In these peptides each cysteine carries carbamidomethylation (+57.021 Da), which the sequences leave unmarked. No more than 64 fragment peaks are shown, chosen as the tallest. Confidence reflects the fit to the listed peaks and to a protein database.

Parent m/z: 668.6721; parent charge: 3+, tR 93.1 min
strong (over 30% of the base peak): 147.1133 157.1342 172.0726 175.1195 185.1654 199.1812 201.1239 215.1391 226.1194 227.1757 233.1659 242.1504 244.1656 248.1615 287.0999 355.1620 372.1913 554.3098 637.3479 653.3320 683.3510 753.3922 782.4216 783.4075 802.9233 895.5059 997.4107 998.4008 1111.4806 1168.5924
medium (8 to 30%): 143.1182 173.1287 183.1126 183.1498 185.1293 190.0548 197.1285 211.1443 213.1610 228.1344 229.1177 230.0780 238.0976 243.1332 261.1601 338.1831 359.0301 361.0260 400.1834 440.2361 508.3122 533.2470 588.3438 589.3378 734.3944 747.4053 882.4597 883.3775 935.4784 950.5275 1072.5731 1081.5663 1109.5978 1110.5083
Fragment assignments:
y1	147.1133
y2	248.1615
y4	508.3122
y8	950.5275
y9	1081.5663
y10	1168.5924
y11++	653.3320
y13++	753.3922
y14++	802.9233
b3	172.0726
b4	287.0999
b5	400.1834
a5	372.1913
int(GGD)	230.0780
int(SIH)	338.1831
Possible sequences: {"GGGDLVSIHSMAELEFITK": 0.99}
Molecular formula: C88H142N22O29S; Calculated mass: 2003.0034 Da; Error: -4.4 ppm; Share of listed intensity explained: 25%; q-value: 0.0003; Protein: C-type mannose receptor 2 (MRC2, Q9UBG0); Location: 413-431; Taxon: Homo sapiens

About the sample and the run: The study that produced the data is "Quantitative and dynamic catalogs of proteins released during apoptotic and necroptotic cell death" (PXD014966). The sample derives from Homo sapiens. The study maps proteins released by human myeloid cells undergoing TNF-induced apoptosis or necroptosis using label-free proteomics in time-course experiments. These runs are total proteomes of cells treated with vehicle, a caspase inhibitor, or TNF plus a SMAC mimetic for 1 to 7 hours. The sample: time: 3 h; method: label-free. Proteolytic enzyme: trypsin. Precursors were fragmented using HCD.